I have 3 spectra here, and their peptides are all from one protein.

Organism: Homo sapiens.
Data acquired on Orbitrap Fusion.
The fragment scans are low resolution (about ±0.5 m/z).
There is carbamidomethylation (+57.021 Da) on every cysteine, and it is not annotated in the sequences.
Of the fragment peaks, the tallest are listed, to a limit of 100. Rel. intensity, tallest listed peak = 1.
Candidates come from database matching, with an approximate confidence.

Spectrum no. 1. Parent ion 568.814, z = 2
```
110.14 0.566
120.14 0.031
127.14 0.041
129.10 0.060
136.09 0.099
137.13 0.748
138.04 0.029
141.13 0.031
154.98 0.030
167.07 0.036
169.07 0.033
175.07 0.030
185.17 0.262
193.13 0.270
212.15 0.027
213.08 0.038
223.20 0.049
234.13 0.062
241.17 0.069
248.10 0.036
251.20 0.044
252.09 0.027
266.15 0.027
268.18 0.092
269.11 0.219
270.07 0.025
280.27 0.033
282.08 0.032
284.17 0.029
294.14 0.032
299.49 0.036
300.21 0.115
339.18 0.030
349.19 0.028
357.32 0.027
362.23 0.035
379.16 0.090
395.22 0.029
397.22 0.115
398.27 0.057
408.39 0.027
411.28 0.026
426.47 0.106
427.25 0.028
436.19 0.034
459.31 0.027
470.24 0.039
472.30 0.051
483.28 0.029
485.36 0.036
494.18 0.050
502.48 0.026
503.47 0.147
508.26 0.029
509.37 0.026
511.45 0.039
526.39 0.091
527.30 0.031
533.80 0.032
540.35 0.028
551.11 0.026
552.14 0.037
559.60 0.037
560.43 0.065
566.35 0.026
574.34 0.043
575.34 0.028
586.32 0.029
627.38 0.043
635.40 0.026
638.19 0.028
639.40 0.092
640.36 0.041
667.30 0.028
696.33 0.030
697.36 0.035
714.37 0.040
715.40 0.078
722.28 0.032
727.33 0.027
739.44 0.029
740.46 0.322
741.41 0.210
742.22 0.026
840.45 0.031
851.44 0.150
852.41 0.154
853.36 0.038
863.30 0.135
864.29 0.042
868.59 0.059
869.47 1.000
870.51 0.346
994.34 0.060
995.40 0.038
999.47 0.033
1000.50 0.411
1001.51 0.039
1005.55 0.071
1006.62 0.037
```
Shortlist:
1) MK(+8.01)ETLQNVR(+10.01), 99%
Assigned peaks: y1 (185.17); b2-NH3 (251.20); b2 (268.18); y2 (284.17); b3-H2O (379.16); b3 (397.22); y3 (398.27); y7-H2O²⁺ (426.47); y8²⁺ (503.47); y4 (526.39); y4 M+1 (527.30); y5 (639.40); y5 M+1 (640.36); b6 (739.44); y6 (740.46); y7-H2O (851.44); y7-NH3 (852.41); y7 (869.47); y7 M+1 (870.51); y8 (1005.55); y8 M+1 (1006.62)

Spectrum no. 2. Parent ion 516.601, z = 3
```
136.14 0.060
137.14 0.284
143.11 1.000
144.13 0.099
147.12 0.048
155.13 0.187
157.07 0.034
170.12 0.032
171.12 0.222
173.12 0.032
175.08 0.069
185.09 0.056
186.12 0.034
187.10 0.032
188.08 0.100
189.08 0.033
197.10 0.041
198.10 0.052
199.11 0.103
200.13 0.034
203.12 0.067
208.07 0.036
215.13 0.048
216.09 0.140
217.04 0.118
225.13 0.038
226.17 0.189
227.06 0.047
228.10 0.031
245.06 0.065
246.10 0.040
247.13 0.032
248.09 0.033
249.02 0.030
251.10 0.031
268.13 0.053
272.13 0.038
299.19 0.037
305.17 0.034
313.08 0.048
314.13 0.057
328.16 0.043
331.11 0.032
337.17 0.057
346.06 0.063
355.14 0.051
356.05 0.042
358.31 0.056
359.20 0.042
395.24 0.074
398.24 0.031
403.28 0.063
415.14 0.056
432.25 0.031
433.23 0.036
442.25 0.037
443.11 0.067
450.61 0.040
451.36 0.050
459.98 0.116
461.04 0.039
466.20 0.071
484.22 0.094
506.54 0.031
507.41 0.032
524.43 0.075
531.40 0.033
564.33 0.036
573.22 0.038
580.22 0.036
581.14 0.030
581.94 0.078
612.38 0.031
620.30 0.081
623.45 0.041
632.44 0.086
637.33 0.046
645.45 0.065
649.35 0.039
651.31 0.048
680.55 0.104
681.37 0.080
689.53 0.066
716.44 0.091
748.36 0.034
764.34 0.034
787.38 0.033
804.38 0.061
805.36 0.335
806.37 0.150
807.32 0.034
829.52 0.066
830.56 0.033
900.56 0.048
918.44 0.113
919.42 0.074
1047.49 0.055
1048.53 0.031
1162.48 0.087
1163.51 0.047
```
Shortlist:
1) GLNTDELGQK(+8.01)EEAK(+8.01), 99%
Assigned peaks: y1-H2O (137.14); a2 (143.11); y1 (155.13); b2 (171.12); y2-H2O (208.07); y2 (226.17); b3-NH3 (268.13); y3-H2O (337.17); y3 (355.14); y7²⁺ (403.28); y8²⁺ or y12³⁺ (459.98); y4-H2O (466.20); y4 (484.22); y5 (620.30); y11²⁺ (632.44); y12-H2O²⁺ (680.55); y6 (748.36); y7 (805.36); y7 M+1 (806.37); y8 (918.44); y8 M+1 (919.42); y10 (1162.48); y10 M+1 (1163.51)

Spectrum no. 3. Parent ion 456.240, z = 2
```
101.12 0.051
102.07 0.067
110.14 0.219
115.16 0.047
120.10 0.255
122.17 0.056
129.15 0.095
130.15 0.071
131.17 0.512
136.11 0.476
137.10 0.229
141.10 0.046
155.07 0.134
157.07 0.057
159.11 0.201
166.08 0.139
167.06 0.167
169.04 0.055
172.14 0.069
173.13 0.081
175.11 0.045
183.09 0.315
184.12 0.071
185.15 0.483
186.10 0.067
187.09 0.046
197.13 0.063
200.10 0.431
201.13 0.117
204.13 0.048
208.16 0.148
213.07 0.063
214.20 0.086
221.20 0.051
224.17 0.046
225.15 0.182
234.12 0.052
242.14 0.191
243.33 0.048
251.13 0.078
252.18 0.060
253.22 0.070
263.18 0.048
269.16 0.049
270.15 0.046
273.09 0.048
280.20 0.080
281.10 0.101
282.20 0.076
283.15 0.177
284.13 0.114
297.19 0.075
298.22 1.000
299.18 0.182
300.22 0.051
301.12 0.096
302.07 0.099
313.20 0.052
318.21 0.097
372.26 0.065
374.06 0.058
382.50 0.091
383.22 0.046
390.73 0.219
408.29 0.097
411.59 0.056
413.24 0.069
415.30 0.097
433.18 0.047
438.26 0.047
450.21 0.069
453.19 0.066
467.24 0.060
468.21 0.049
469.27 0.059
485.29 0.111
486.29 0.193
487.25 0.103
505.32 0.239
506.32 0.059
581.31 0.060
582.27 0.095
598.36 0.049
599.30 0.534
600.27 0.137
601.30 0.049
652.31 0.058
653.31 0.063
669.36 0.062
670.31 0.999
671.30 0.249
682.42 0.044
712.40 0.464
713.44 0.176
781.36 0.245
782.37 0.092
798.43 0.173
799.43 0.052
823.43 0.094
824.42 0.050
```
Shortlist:
1) LQANWNR(+10.01), 99%
Assigned peaks: W immonium (159.11); y1-H2O (167.06); y1 (185.15); a2 (214.20); b2-H2O (224.17); b2-NH3 (225.15); b2 (242.14); y2-H2O (281.10); y2 (299.18); b3 (313.20); y3-H2O (467.24); y3 (485.29); y4-H2O (581.31); y4-NH3 (582.27); y4 (599.30); y4 M+1 (600.27); y5-NH3 (653.31); y5 (670.31); y5 M+1 (671.30); y6-NH3 (781.36); y6-NH3 M+1 (782.37); y6 (798.43); y6 M+1 (799.43)

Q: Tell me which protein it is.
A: Spartin (SPART, Q8N0X7).

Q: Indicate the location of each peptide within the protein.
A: GLNTDELGQKEEAK (30-43), MKETLQNVR (81-89), LQANWNR (335-341).

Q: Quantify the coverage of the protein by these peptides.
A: 5% of the protein: 30 of 666 residues.